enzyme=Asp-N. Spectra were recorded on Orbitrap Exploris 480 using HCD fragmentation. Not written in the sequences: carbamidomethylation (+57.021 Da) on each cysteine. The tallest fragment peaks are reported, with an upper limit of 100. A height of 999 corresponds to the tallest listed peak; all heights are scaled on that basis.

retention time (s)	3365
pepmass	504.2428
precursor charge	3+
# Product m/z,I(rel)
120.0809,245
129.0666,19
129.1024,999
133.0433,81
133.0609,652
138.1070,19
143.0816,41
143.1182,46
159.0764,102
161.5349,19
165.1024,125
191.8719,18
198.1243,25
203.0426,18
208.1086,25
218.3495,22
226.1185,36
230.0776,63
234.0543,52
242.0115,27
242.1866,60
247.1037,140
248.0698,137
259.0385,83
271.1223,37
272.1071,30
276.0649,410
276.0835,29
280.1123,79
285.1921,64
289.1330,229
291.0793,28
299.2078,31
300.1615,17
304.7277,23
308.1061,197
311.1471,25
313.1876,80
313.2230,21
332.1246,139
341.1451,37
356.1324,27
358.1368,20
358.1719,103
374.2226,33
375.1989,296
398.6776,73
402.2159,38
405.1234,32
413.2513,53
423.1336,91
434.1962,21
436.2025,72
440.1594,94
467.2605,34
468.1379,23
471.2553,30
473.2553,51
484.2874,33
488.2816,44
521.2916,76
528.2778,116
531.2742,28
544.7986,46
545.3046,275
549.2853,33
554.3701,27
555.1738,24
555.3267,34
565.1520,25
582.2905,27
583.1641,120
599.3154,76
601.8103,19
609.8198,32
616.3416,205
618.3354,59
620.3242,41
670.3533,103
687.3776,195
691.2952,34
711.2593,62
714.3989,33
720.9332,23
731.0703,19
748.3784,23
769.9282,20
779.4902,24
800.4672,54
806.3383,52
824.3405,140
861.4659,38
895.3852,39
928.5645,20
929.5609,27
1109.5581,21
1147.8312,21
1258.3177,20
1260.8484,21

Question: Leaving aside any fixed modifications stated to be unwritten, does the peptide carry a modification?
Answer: No modification to report.

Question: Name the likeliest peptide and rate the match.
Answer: DCFCKIAAGIKNN (firm)

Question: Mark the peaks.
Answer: 120.0809 immonium F; 129.0666 int. AG; 133.0433 immonium C(cam); 133.0609 y1; 143.0816 int. AA; 230.0776 y2-NH3; 242.1866 int. KI; 247.1037 y2; 248.0698 a2; 276.0649 b2; 280.1123 int. CF-CO; 289.1330 int. CK; 299.2078 int. GIK; 300.1615 y6-NH3++; 308.1061 int. CF; 313.1876 int. IAAG; 313.2230 int. KIA; 356.1324 b5++; 358.1719 y3-NH3; 375.1989 y3; 402.2159 int. CKI; 405.1234 b3-H2O; 413.2513 int. GIKN; 423.1336 b3; 436.2025 int. FCK; 468.1379 int. CFC; 471.2553 y4-NH3; 473.2553 int. CKIA; 488.2816 y4; 528.2778 y5-NH3; 544.7986 y10++; 545.3046 y5; 549.2853 int. FCKI; 565.1520 b4-H2O; 583.1641 b4; 599.3154 y6-NH3; 609.8198 y11-NH3++; 616.3416 y6; 618.3354 y11++; 670.3533 y7-NH3; 687.3776 y7; 711.2593 b5; 800.4672 y8; 806.3383 b6-H2O; 824.3405 b6; 895.3852 b7; 928.5645 y9